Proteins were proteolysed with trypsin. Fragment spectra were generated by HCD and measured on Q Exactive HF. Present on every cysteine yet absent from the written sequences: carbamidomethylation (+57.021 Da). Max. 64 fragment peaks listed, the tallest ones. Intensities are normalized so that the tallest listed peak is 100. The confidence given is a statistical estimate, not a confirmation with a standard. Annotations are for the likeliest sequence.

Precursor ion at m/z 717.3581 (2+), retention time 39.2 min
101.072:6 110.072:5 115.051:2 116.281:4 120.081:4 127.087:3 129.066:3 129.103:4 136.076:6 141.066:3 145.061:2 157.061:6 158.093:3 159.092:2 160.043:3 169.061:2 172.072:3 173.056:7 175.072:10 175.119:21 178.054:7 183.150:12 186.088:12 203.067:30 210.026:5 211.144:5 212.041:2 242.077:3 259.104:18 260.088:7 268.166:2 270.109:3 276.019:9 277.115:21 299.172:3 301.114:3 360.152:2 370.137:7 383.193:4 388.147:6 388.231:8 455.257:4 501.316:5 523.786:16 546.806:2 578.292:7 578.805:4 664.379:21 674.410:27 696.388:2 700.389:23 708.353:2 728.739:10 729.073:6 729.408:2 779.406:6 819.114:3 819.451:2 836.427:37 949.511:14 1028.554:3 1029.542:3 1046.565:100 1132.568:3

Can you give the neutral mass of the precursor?
(m/z − 1.00728) × 2 = 1432.702 Da.

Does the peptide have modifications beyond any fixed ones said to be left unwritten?
No, none.

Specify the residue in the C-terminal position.
That is arginine (R).

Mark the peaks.
y1 +R = 175.12 | y4 +GGV = 388.23 | y5 +L = 501.32 | y6 +Y = 664.38 | y7 +D = 779.41 | y8 +G = 836.43 | y9 +L = 949.51 | y10 +P = 1046.57 | y10^2 = 523.79 | b2 +SD = 203.07 | b3 +G = 260.09 | b4 +Q = 388.15 | y1-17 = 158.09 | y10-18 = 1028.55 | y10-17 = 1029.54 | y11-18^2 = 578.81 | b3-18 = 242.08 | b4-18 = 370.14 | a2 = 175.07 | a4 = 360.15 | p-18^2 = 708.35 | internal GG = 115.05 | internal DG-28 = 145.06 | internal DG = 173.06 | internal PL-28 = 183.15 | internal GQ = 186.09 | internal PL = 211.14 | internal PLG = 268.17 | internal DGQ = 301.11 | internal PLGD = 383.19 | imm(Q) = 101.07 | imm(Y) = 136.08

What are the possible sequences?
SDGQPLGDYLGGVR
Est. probability: 99%

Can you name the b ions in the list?
b2, b3 and b4.

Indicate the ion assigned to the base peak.
m/z 1046.565 is identified as y10, representing the last 10 residues (PLGDYLGGVR), charge 1+.

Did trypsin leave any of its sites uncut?
No, none.

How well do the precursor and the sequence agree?
The computed m/z is 717.3546; the error is therefore +4.9 ppm.